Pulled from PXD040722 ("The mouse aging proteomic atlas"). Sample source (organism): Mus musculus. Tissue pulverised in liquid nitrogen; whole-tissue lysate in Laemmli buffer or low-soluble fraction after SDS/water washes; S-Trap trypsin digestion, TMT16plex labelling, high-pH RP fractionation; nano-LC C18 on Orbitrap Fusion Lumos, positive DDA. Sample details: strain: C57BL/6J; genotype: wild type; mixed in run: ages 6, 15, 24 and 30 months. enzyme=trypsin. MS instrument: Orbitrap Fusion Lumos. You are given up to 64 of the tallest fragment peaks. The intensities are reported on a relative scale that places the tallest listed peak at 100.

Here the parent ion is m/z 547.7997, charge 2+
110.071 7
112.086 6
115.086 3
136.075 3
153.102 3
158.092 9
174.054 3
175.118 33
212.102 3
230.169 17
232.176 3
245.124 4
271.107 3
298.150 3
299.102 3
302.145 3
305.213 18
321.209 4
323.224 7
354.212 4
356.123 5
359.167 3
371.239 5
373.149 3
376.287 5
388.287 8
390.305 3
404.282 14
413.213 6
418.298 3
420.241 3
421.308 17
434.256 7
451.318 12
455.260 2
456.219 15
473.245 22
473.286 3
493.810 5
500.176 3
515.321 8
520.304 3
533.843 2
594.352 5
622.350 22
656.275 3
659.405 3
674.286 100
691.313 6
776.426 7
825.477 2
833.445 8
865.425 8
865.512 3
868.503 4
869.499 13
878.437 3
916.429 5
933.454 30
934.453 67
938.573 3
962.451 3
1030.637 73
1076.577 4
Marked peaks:
175.12: y1
473.25: y5
691.31: y6
404.28: b1
622.35: b2
776.43: b4
833.45: b5
158.09: y1-NH3
245.12: y2-NH3
302.15: y3-NH3
359.17: y4-NH3
456.22: y5-NH3
674.29: y6-NH3
376.29: a1
594.35: a2
212.10: int. PGG
373.15: int. W(diox)PG
112.09: immonium R-NH3
305.21: tag ion
Candidate: (tmtpro)-VW(diox)PGGSR, strong, 90%
Calculated mass: 1093.5841 Da
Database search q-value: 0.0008
Protein match: Mth938 domain-containing protein (Aamdc, Q8R0P4)
Protein positions: 28-34
Taxon: Mus musculus
Neutral mass: 1093.585 Da
Order not fixed by the main ion series: P3-G4